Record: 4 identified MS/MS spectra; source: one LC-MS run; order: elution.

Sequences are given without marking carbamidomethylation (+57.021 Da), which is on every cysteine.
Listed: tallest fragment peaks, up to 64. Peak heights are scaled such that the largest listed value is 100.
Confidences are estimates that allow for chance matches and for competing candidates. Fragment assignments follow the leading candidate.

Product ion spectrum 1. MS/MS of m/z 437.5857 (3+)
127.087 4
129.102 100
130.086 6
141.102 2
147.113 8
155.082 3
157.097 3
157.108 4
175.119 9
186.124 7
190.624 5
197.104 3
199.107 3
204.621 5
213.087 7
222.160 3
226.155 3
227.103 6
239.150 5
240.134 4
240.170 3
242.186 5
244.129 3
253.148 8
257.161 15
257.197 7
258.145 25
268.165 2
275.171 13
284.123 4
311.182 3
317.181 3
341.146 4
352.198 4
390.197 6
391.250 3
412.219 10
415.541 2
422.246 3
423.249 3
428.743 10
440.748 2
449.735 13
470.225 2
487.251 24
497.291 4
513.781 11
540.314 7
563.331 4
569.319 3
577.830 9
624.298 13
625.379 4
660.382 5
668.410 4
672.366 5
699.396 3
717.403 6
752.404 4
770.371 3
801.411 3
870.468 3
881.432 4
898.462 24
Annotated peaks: 147.113 = y1 | 275.171 = y2 | 390.197 = y3 | 487.251 = y4 | 244.129 = y4 2+ | 672.366 = y6 | 801.411 = y7 | 898.462 = y8 | 449.735 = y8 2+ | 513.781 = y9 2+ | 577.830 = y10 2+ | 157.097 = b1 | 130.086 = y1-NH3 | 257.161 = y2-H2O | 258.145 = y2-NH3 | 470.225 = y4-NH3 | 881.432 = y8-NH3 | 569.319 = y10-NH3 2+ | 268.165 = b2-NH3 | 129.102 = a1 | 257.197 = a2 | 186.124 = int(GK) | 199.107 = int(PE-CO) | 213.087 = int(PD) | 226.155 = int(KP) | 227.103 = int(PE) | 284.123 = int(PEG) | 341.146 = int(PDQ) | 412.219 = int(KPEG) | 624.298 = int(PEGKPD)
Likeliest peptide: (carb)-IKKPEGKPDQK [very high]
Chemical formula: C57H99N17O18
Cleavages seen: 9 of 10
Organism: Homo sapiens

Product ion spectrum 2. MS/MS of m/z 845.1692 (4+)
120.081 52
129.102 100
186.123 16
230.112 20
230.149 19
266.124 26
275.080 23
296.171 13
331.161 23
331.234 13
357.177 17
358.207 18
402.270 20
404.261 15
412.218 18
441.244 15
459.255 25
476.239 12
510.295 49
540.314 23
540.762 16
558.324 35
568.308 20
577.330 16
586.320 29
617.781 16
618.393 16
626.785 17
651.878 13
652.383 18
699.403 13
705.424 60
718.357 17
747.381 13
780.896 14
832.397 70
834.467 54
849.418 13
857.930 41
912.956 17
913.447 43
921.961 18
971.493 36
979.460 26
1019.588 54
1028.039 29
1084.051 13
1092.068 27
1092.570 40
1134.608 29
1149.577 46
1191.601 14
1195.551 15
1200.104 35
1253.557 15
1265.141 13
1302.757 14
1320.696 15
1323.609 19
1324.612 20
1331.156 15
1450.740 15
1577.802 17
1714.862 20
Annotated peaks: 404.261 = y3 | 618.393 = y5 | 705.424 = y6 | 834.467 = y7 | 1019.588 = y9 | 510.295 = y9 2+ | 1134.608 = y10 | 1320.696 = y11 | 1577.802 = y13 | 1714.862 = y14 | 857.930 = y14 2+ | 921.961 = y15 2+ | 971.493 = y16 2+ | 1028.039 = y17 2+ | 1092.068 = y19 2+ | 1149.577 = y20 2+ | 1200.104 = y21 2+ | 849.418 = y22 3+ | 230.149 = b2 | 358.207 = b3 | 459.255 = b4 | 558.324 = b5 | 718.357 = b6 | 832.397 = b7 | 979.460 = b8 | 540.762 = b9 2+ | 1195.551 = b10 | 626.785 = b11 2+ | 1323.609 = b12 | 129.102 = y1-H2O | 780.896 = y13-NH3 2+ | 912.956 = y15-H2O 2+ | 913.447 = y15-NH3 2+ | 1191.601 = y21-NH3 2+ | 1265.141 = y22-NH3 2+ | 441.244 = b4-H2O | 540.314 = b5-H2O | 617.781 = b11-H2O 2+ | 186.123 = int(GK) | 230.112 = int(TQ) | 266.124 = int(QH) | 275.080 = int(CN) | 331.161 = int(TQT) | 357.177 = int(DGAL) | 120.081 = Imm-F | 1092.570 = y19 2+ 13C | 1324.612 = b12 13C
Likeliest peptide: KTQTVCNFTDGALVQHQEWDGKESTITRK [very high]
Chemical formula: C144H229N43O49S
Cleavages seen: 22 of 28
Organism: Homo sapiens

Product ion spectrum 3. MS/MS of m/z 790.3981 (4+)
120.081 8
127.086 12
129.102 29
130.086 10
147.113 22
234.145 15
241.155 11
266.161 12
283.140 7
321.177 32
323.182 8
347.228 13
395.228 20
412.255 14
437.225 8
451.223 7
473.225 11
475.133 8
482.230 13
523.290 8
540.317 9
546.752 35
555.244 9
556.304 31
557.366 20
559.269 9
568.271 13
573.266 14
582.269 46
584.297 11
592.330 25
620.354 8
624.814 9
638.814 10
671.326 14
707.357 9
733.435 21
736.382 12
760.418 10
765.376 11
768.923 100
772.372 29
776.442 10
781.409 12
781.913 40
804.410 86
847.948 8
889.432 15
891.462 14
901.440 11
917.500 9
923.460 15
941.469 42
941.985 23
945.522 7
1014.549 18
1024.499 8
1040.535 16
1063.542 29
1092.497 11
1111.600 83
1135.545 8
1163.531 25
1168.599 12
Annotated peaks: 147.113 = y1 | 347.228 = y3 | 557.366 = y5 | 917.500 = y9 | 1014.549 = y10 | 1111.600 = y11 | 556.304 = y11 2+ | 620.354 = y12 2+ | 847.948 = y16 2+ | 891.462 = y17 2+ | 941.985 = y18 2+ | 923.460 = y26 3+ | 482.230 = b8 2+ | 1092.497 = b9 | 546.752 = b9 2+ | 1163.531 = b10 | 582.269 = b10 2+ | 638.814 = b11 2+ | 1024.499 = b18 2+ | 129.102 = y1-H2O | 130.086 = y1-NH3 | 473.225 = b8-H2O 2+ | 573.266 = b10-H2O 2+ | 1135.545 = a10 | 323.182 = int(GHK) | 437.225 = int(NGHK) | 555.244 = int(PPGSSE) | 120.081 = Imm-F
Likeliest peptide: FDKRSEAEEAITSFNGHKPPGSSEPITVK [very high]
Chemical formula: C138H216N38O47
Cleavages seen: 14 of 28
Organism: Homo sapiens

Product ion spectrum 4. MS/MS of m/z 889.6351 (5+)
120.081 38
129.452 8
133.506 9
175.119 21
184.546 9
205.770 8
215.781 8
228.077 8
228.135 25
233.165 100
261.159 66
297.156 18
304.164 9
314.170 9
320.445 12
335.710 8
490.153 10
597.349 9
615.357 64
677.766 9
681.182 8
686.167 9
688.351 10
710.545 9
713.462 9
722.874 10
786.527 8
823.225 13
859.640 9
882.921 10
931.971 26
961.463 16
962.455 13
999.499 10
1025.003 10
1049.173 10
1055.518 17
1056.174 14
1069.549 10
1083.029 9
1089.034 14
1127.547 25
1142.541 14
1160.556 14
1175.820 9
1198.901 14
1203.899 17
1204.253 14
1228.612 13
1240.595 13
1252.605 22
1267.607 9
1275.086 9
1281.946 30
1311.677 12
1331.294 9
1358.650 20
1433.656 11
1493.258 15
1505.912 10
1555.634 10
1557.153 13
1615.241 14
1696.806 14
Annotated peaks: 175.119 = y1 | 615.357 = y5 | 688.351 = y11 2+ | 931.971 = y16 2+ | 1025.003 = y17 2+ | 1089.034 = y18 2+ | 1160.556 = y29 3+ | 1252.605 = y31 3+ | 261.159 = b2 | 597.349 = y5-H2O | 233.165 = a2 | 228.135 = int(IGG) | 120.081 = Imm-F
Likeliest peptide: LFIGGLSFETTDESLRSHFEQWGTLTDCVVMRDPNTKR isolated at M+1 [high]
Chemical formula: C194H300N54O62S2
Cleavages seen: 9 of 37

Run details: Organism of origin: Homo sapiens. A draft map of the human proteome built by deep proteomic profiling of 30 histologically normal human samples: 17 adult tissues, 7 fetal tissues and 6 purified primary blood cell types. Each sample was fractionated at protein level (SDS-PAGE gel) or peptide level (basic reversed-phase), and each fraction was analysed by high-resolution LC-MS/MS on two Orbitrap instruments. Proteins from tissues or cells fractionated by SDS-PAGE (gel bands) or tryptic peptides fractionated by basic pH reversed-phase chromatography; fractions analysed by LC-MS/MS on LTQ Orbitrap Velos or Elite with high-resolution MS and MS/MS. Sample details: clinical group: histologically normal; time: fetal; material: ovary; extract: basic reversed-phase peptide fractionation; method: basic reversed-phase fractionation, LTQ Orbitrap Elite; fraction: 08. Protease used: trypsin. Fragmentation used: HCD.